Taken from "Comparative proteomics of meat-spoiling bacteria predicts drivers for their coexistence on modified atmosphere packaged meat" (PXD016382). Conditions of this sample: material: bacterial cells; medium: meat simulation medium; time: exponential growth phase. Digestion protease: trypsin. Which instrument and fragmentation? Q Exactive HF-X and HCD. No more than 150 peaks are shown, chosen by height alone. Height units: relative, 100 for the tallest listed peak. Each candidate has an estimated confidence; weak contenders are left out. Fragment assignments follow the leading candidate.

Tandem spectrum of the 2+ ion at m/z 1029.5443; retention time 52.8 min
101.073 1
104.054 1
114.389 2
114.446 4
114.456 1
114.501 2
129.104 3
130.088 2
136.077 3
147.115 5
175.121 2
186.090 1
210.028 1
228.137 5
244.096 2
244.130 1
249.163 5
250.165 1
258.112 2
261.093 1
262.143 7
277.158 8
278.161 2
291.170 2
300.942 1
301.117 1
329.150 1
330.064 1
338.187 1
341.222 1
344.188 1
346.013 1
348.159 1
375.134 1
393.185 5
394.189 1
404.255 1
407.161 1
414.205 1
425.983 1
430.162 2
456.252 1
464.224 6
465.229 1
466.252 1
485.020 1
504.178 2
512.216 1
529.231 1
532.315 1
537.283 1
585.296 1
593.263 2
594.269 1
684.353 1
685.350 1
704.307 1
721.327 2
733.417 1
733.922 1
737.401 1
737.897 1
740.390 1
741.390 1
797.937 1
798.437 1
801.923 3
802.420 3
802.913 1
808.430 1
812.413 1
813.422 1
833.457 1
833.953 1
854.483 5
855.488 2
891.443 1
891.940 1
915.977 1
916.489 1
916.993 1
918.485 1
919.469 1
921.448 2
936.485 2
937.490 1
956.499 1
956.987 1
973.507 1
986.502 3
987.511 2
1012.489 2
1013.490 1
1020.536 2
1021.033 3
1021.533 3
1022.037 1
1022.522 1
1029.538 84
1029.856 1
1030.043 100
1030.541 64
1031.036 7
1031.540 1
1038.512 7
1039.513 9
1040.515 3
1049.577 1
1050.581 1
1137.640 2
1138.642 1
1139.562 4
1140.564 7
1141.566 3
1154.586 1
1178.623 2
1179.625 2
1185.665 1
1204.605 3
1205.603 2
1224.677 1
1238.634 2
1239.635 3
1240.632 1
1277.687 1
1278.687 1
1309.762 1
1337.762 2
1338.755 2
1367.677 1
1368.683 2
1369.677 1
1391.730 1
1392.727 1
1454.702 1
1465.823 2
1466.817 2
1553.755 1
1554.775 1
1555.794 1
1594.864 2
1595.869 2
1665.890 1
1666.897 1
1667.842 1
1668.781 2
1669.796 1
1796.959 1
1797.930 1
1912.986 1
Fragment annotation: 147.12 y1 +K | 262.14 y2 +D | 393.19 y3 +M | 464.22 y4 +A | 593.26 y5 +E | 721.33 y6 +Q | 921.45 y8 +SI | 1204.61 y11 +PSV | 737.40 y13++ +LR | 801.92 y14++ +E | 915.98 y16++ +ID | 228.14 b2 +IN | 341.22 b3 +I | 456.25 b4 +D | 585.30 b5 +E | 854.48 b7 +LR | 1137.64 b10 +PSV | 1224.68 b11 +S | 1337.76 b12 +I | 1465.82 b13 +Q | 733.42 b13++ | 1594.86 b14 +E | 797.94 b14++ | 1665.89 b15 +A | 833.46 b15++ | 1796.96 b16 +M | 956.50 b17++ +D | 129.10 y1-H2O | 130.09 y1-NH3 | 244.13 y2-H2O | 704.31 y6-NH3 | 1309.76 a12 | 1020.54 precursor-H2O++ | 1029.54 precursor++ | 329.15 int QEA | 101.07 imm. Q | 104.05 imm. M | 394.19 y3 isotope | 465.23 y4 isotope | 594.27 y5 isotope | 733.92 b13++ isotope | 737.90 y13++ isotope | 798.44 b14++ isotope | 802.42 y14++ isotope | 833.95 b15++ isotope | 855.49 b7 isotope | 1021.03 precursor-H2O++ isotope | 1021.53 precursor-H2O++ 2nd isotope | 1022.04 precursor-H2O++ 3rd isotope | 1030.04 precursor++ isotope | 1030.54 precursor++ 2nd isotope | 1031.04 precursor++ 3rd isotope | 1138.64 b10 isotope | 1205.60 y11 isotope | 1338.76 b12 isotope | 1466.82 b13 isotope | 1595.87 b14 isotope | 1666.90 b15 isotope
Suggested sequence: INIDELRPSVSIQEAMDK
Confidence: 0.99
Competing matches: n/a
Elemental formula: C87H148N24O31S
Calculated monoisotopic mass: 2057.0463 Da
Explained intensity: 69%
Bond coverage: 13 of 17
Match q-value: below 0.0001
Further peaks fit a co-eluting peptide: MENEYNVEIQFEQIGSK/2 at m/z 1029.48, with 261.09 b2 | 291.17 y3 | 404.26 y4 | 532.32 y5 | 808.43 y7 | 936.49 y8 | 1049.58 y9 | 1178.62 y10 | 1277.69 y11 | 1391.73 y12